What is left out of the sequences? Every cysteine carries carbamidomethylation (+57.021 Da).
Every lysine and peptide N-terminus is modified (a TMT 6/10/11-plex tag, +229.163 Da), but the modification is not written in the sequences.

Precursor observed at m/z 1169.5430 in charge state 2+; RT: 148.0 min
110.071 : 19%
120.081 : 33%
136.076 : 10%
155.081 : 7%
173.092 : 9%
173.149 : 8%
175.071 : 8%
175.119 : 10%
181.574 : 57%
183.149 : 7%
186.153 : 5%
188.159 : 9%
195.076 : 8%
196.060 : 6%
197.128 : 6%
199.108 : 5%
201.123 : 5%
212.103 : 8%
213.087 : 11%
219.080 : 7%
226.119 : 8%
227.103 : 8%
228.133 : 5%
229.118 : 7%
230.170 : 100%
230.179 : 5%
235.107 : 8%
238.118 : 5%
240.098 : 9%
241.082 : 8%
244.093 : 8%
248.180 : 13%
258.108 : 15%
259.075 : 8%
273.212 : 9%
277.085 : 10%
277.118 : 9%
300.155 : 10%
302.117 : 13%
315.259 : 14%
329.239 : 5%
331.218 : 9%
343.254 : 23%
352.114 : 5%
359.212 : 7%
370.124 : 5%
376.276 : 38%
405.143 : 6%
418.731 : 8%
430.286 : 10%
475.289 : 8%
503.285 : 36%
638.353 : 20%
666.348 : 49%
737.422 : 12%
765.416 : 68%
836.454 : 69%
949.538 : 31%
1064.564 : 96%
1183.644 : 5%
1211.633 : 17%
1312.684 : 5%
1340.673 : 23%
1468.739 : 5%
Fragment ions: 120.08 immonium F, 136.08 immonium Y, 155.08 internal-AT-H2O, 173.09 internal-AT, 175.07 y(2)-H2O, 201.12 internal-LD-CO, 219.08 internal-M[Oxidation]A, 229.12 internal-LD, 230.17 tag ion, 240.10 internal-EQ-H2O, 258.11 internal-EQ, 259.08 internal-EM[Oxidation]-H2O, 277.09 internal-EM[Oxidation], 277.12 internal-FE, 300.16 internal-ALD, 315.26 a(1), 343.25 b(1), 405.14 internal-QEM[Oxidation], 475.29 a(2), 503.29 b(2), 638.35 a(3), 666.35 b(3), 737.42 a(4), 765.42 b(4), 836.45 b(5), 949.54 b(6), 1064.56 b(7), 1183.64 a(8), 1211.63 b(8), 1312.68 a(9), 1340.67 b(9), 1468.74 b(10)
First choice: LCYVALDFEQEM[Oxidation]ATAASSS (very strong, 99%)
Calculated monoisotopic mass: 2337.0708 Da
Mass error: +0.3 ppm
Bond coverage: 10 of 18
Measured neutral mass: 2337.071 Da
Residues the ladder does not order: E11-S19

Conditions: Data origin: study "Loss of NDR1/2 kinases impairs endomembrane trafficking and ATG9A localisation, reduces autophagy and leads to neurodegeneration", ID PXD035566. Sample from Mus musculus. Hippocampus lysis, trypsin digestion, TMT 10-plex labelling, pooling, C18 cleanup, sequential TiO2/Fe-NTA phosphoenrichment (flow-through for total proteome), high-pH reversed-phase fractionation; DDA on Orbitrap Eclipse with HCD MS2 or SPS MS3. Sample details: strain: C57BL/6J background; material: hippocampus; time: postnatal day 20; extract: total proteome (phospho-enrichment flow-through), high-pH reversed-phase fraction; tmt mix: 5 control and 5 Ndr1/2 double knockout hippocampi; fraction: high-pH fraction 4. Proteins were cut into peptides with trypsin. Instrument: Orbitrap Eclipse; fragmentation: HCD.